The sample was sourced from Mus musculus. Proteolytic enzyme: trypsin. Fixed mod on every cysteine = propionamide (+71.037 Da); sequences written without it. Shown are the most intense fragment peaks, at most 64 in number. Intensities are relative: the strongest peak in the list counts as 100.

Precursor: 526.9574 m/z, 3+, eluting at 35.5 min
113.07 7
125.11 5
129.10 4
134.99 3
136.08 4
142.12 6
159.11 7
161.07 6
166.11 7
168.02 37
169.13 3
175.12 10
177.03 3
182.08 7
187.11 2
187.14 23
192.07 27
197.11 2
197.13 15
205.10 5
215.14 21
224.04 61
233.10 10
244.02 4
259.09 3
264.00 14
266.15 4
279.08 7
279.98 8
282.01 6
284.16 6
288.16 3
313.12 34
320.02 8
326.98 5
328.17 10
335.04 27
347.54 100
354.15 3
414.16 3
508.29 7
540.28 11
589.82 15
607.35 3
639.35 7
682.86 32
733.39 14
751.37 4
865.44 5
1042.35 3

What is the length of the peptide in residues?
15 residues in total.

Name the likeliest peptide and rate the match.
LTSVVTARPFGTSSR (99%)

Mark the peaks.
682.86 y13(2+), 187.14 a2, 215.14 b2, 589.82 y11(2+), 197.13 b2-H2O, 733.39 y14(2+), 540.28 y10(2+), 175.12 y1, 639.35 y12(2+), 284.16 b3-H2O, 751.37 y7

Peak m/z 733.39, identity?
The annotation at m/z 733.39 is y14(2+), which stands for the last 14 residues (TSVVTARPFGTSSR), charge 2+.

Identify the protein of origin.
LIM domain only 7 (Lmo7, A0AAQ4VMW3), residues 903 to 917.

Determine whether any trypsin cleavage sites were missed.
Zero missed sites.